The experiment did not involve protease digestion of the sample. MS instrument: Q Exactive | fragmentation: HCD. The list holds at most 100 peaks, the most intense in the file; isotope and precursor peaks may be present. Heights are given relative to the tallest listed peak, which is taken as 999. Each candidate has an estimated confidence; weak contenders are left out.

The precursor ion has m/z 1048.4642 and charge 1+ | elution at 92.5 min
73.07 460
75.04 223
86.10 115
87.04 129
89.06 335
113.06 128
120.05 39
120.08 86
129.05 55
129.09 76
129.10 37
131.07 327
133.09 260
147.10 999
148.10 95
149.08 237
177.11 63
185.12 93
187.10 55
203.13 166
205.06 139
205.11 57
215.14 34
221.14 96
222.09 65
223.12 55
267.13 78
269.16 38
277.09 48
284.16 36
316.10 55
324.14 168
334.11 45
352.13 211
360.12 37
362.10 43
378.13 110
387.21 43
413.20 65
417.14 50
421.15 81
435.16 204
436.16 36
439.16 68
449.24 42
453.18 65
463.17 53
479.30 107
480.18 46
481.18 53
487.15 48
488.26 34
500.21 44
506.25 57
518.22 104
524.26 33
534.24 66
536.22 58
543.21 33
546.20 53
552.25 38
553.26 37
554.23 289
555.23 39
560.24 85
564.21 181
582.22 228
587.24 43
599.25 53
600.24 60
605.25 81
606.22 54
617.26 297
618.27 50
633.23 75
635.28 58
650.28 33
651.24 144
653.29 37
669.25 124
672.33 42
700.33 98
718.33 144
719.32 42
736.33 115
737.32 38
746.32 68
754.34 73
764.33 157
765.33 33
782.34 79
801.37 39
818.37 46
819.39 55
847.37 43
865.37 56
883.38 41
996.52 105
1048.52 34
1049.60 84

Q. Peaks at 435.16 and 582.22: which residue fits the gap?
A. The interval measures 147.06 and matches phenylalanine (F), residue mass 147.07.

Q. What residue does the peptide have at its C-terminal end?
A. F, phenylalanine.

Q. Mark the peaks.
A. 86.10 is immonium L/I | 120.08 is immonium F | 267.13 is y2+ | 378.13 is b3+ | 417.14 is b4-H2O+ | 435.16 is b4+ | 449.24 is y4-H2O+ | 518.22 is b5-CH4SO+ | 554.23 is a5+ | 555.23 is a5+ isotope | 564.21 is b5-H2O+ | 582.22 is b5+ | 605.25 is b6-CH4SO+ | 651.24 is b6-H2O+ | 669.25 is b6+ | 754.34 is a7+ | 764.33 is b7-H2O+ | 765.33 is b7-H2O+ isotope | 782.34 is b7+ | 818.37 is y7+ | 819.39 is b8-CH4SO+ | 865.37 is b8-H2O+ | 883.38 is b8+

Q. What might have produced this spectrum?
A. TEM(ox)GFSITF
Posterior probability: 99%

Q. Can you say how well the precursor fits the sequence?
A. theoretical_mz=1048.4656; error=-1.3 ppm.

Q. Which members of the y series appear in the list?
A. y2 and y7.

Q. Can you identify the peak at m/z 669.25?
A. The signal at m/z 669.25 is annotated b6+: the first 6 residues (TEMGFS), charge 1+.

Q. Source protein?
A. Microtubule-actin cross-linking factor 1, isoforms 1/2/3/4/5 (MACF1, Q9UPN3), residues 3036 to 3044.